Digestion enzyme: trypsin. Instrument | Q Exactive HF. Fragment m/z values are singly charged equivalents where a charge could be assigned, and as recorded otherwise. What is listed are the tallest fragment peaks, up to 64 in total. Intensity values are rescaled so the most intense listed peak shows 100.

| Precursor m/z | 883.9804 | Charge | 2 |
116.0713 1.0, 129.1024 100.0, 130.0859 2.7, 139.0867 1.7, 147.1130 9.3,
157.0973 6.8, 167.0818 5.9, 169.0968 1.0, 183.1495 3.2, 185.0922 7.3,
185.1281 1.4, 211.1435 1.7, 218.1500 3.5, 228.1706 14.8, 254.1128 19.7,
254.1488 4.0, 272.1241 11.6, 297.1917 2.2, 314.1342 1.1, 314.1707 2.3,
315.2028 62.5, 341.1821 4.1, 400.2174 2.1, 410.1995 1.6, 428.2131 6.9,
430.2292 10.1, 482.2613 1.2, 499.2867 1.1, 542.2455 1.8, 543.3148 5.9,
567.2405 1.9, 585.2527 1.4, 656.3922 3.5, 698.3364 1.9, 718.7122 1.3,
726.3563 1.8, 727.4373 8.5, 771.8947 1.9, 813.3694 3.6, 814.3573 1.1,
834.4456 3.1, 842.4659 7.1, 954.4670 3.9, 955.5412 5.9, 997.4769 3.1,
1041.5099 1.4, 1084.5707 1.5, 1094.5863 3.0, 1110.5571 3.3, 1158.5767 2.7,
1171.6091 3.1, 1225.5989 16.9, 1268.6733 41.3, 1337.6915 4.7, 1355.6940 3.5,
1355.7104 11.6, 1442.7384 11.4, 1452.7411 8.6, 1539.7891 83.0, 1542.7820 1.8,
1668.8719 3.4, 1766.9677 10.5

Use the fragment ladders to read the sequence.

Neutral precursor mass: 1765.946 Da, from m/z 883.9804 at charge 2+.

y series, reading in from the C-terminus, initial value water plus a proton (19.018):
y1 147.1130: +128.0952 = K
y2 218.1500: +71.0370 = A
y3 315.2028: +97.0528 = P
y4 430.2292: +115.0264 = D
y5 543.3148: +113.0856 = L/I
y6 656.3922: +113.0774 = L/I
y7 727.4373: +71.0451 = A
y8 842.4659: +115.0286 = D
y9 955.5412: +113.0753 = L/I
y11 1171.6091: +216.0679 = perhaps D + T, or E + S (order unknown)
y12 1268.6733: +97.0642 = P
y13 1355.7104: +87.0371 = S
y14 1442.7384: +87.0280 = S
y15 1539.7891: +97.0507 = P
Remainder from the last y ion to MH+: 227.16 = perhaps K + V (order unknown)

b series, reading in from the N-terminus, initial value a proton (1.007):
b2 228.1706: +227.1633 = perhaps K + V (order unknown)
b(n) 499.2867: +271.1161 = perhaps D + R (order unknown)

From these steps alone: {227.1633}PSSP{216.0679}LDALLDPAK. Any L could be I.

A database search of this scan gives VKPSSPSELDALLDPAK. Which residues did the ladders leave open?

227.1633: VK, 227.163 by calculation
216.0679: SE, 216.075 by calculation
The whole peptide comes to 1765.946 Da, against 1765.946 measured.

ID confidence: near certain, 99%
Ions assigned:
* 129.1024 = y1-H2O
* 130.0859 = y1-NH3
* 147.1130 = y1
* 157.0973 = internal PS-CO
* 167.0818 = internal PS-H2O
* 169.0968 = internal PA
* 185.0922 = internal PS
* 185.1281 = internal AL
* 211.1435 = b2-NH3
* 218.1500 = y2
* 228.1706 = b2
* 254.1128 = internal PSS-H2O
* 272.1241 = internal PSS
* 297.1917 = y3-H2O
* 314.1342 = internal PSE
* 315.2028 = y3
* 400.2174 = internal KPSS
* 430.2292 = y4
* 482.2613 = b5-NH3
* 499.2867 = b5
* 542.2455 = internal PSELD
* 543.3148 = y5
* 585.2527 = internal PSSPSE
* 656.3922 = y6
* 727.4373 = y7
* 834.4456 = y16++
* 842.4659 = y8
* 955.5412 = y9
* 1171.6091 = y11
* 1268.6733 = y12
* 1337.6915 = y13-H2O
* 1355.7104 = y13
* 1442.7384 = y14
* 1539.7891 = y15